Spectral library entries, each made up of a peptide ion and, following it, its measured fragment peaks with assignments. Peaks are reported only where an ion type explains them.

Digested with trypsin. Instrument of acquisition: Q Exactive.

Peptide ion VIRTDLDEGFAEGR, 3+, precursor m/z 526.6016
120.081 [100] [F immonium]
158.092 [13] [y1-NH3]
173.092 [7] [int. AE-CO]
175.119 [30] [y1]
177.102 [14] [int. GF-CO]
185.165 [21] [a2]
199.072 [8] [int. TD-H2O]
201.089 [8] [int. AE]
201.123 [29] [int. DL-CO]
205.097 [8] [int. GF]
217.082 [9] [int. TD]
229.118 [21] [int. DL]
232.141 [46] [y2]
361.183 [26] [y3]
432.220 [64] [y4]
579.289 [18] [y5]
585.335 [39] [b5]
636.308 [37] [y6]
698.416 [9] [b6]
765.352 [10] [y7]
813.445 [40] [b7]
999.511 [19] [b9]
Est. probability: 99%

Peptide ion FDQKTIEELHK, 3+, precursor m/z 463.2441
120.081 [100] [F immonium]
129.102 [35] [y1-H2O]
130.087 [7] [y1-NH3]
147.113 [6] [y1]
187.144 [4] [int. TI-CO]
215.139 [5] [int. TI]
223.155 [2] [int. LH-CO]
235.107 [7] [a2]
243.134 [2] [int. IE]
244.093 [5] [int. DQ]
251.150 [6] [int. LH]
257.161 [2] [int. QK]
259.092 [2] [int. EE]
263.102 [4] [b2]
266.161 [12] [y2-H2O]
284.171 [14] [y2]
372.178 [3] [int. IEE]
380.192 [3] [int. ELH]
397.257 [5] [y3]
490.277 [2] [y8-H2O++]
508.289 [3] [y4-H2O]
526.300 [4] [y4]
554.310 [2] [y9-H2O++]
554.807 [2] [y9-NH3++]
602.295 [2] [b5-H2O]
620.306 [3] [b5]
637.332 [5] [y5-H2O]
655.340 [7] [y5]
768.424 [5] [y6]
851.458 [4] [y7-H2O]
869.474 [9] [y7]
997.568 [2] [y8]
Est. probability: 99%

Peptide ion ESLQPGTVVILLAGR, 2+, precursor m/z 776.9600
155.081 [5] [int. PG]
173.129 [5] [int. SL-CO]
175.119 [4] [y1]
189.087 [3] [a2]
199.072 [14] [b2-H2O]
199.144 [3] [int. VV]
201.123 [8] [int. SL]
217.082 [10] [b2]
232.141 [3] [y2]
238.118 [4] [int. PGT-H2O]
242.150 [14] [int. LQ]
256.130 [5] [int. PGT]
311.171 [3] [int. SLQ-H2O]
312.155 [20] [b3-H2O]
329.182 [7] [int. SLQ]
330.166 [3] [b3]
355.197 [5] [int. PGTV]
416.263 [6] [y4]
454.268 [7] [int. PGTVV]
529.347 [8] [y5]
567.355 [4] [int. PGTVVI]
603.372 [6] [y12-H2O++]
642.430 [10] [y6]
741.500 [16] [y7]
840.569 [7] [y8]
941.618 [3] [y9]
998.634 [9] [y10]
1077.681 [4] [y11-H2O]
1078.671 [4] [y11-NH3]
1095.688 [100] [y11]
1206.732 [4] [y12-NH3]
1223.759 [3] [y12]
Est. probability: 99%

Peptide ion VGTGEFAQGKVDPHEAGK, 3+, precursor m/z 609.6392
120.081 [17] [F immonium]
129.102 [73] [a2]
130.087 [6] [y1-NH3]
157.097 [17] [b2]
186.124 [14] [y2-H2O]
204.134 [11] [y2]
240.133 [9] [b3-H2O]
275.170 [20] [y3]
288.118 [5] [int. TGE]
319.668 [6] [y6++]
334.139 [11] [int. GEF]
364.162 [16] [int. PHE]
386.205 [6] [y4-H2O]
400.219 [5] [int. GKVD]
404.215 [18] [y4]
435.196 [11] [int. PHEA]
492.217 [11] [int. PHEAG]
541.270 [7] [y5]
620.312 [12] [y6-H2O]
638.326 [100] [y6]
753.359 [7] [y7]
852.424 [6] [y8]
1037.532 [15] [y10]
1148.550 [5] [y11-NH3]
Est. probability: 99%

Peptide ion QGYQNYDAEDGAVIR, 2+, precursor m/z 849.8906
136.076 [90] [Y immonium]
158.092 [7] [a2]
168.077 [25] [b2-H2O]
169.061 [7] [b2-NH3]
175.119 [39] [y1]
186.087 [20] [b2]
228.133 [10] [int. GAV]
243.108 [6] [int. QN]
244.092 [7] [int. DGA]
271.176 [8] [y2-NH3]
288.203 [10] [y2]
292.129 [16] [int. YQ]
331.140 [9] [b3-H2O]
332.123 [27] [b3-NH3]
349.150 [39] [b3]
387.272 [10] [y3]
406.173 [5] [int. YQN]
459.200 [15] [b4-H2O]
460.181 [12] [b4-NH3]
477.211 [7] [b4]
515.331 [100] [y5]
573.244 [6] [b5-H2O]
574.224 [12] [b5-NH3]
630.358 [25] [y6]
737.289 [7] [b6-NH3]
759.400 [21] [y7]
830.437 [64] [y8]
840.886 [12] [p-H2O++]
928.440 [5] [y9-NH3]
945.464 [51] [y9]
1108.525 [37] [y10]
1205.542 [9] [y11-NH3]
1222.569 [33] [y11]
1333.603 [10] [y12-NH3]
1350.639 [5] [y12]
Est. probability: 99%